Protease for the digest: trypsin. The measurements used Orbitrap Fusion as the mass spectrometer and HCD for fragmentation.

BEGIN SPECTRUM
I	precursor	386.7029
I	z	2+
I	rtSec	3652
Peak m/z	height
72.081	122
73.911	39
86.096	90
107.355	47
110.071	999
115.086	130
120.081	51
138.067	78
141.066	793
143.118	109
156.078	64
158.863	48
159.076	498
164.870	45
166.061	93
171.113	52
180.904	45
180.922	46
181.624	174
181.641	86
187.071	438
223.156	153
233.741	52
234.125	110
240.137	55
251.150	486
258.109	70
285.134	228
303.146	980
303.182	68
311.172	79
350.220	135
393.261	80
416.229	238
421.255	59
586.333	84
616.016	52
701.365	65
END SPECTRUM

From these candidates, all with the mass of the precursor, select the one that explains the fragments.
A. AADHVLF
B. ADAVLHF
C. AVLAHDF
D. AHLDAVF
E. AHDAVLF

Candidate B: ADAVLHF.

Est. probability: 98%
Marked peaks:
H immonium	110.07
y2	303.15
a2	159.08
internal LH	251.15
b2	187.07
y3	416.23
y2-H2O	285.13
internal LH-CO	223.16
internal VLH	350.22
V immonium	72.08
internal AV-CO	143.12
L/I immonium	86.10
y5	586.33
b3	258.11
y6	701.37
internal AVLH	421.26
internal AV	171.11
F immonium	120.08